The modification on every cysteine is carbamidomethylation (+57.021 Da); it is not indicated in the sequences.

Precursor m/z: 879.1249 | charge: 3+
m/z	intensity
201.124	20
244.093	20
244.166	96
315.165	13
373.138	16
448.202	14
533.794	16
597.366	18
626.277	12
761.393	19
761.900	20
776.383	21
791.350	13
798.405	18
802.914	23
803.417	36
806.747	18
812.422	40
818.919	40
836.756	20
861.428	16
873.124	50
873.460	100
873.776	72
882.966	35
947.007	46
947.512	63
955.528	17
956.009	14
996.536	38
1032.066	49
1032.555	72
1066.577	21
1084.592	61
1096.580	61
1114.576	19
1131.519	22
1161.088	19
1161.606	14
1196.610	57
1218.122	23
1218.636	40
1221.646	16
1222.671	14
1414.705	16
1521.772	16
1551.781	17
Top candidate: SLNEEAVKKDNSVHW(ox)ERPQKPK
P(correct): 65%
Next best: another sequence or form (35%)
Peak labels:
244.166  y2
597.366  y5
1084.592  y8
1221.646  y9
1521.772  y12
761.393  y12^2+
818.919  y13^2+
882.966  y14^2+
947.007  y15^2+
996.536  y16^2+
1032.066  y17^2+
1096.580  y18^2+
1161.088  y19^2+
1218.122  y20^2+
812.422  y20^3+
201.124  b2
315.165  b3
1114.576  b10
1414.705  b13
1551.781  b14
776.383  b14^2+
1196.610  b20^2+
1066.577  y8-H2O
533.794  y8-H2O^2+
626.277  b6-H2O
873.124  precursor-H2O^3+
873.460  precursor-NH3^3+
244.093  internal-NE
761.900  y12^2+ isotope
947.512  y15^2+ isotope

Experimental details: The sample was prepared from Homo sapiens. Sample conditions: material: depleted plasma; time: baseline; treatment: none (pre-treatment); clinical group: axial spondyloarthritis, non-responder. The enzyme used for digestion was trypsin. Which instrument? Q Exactive HF.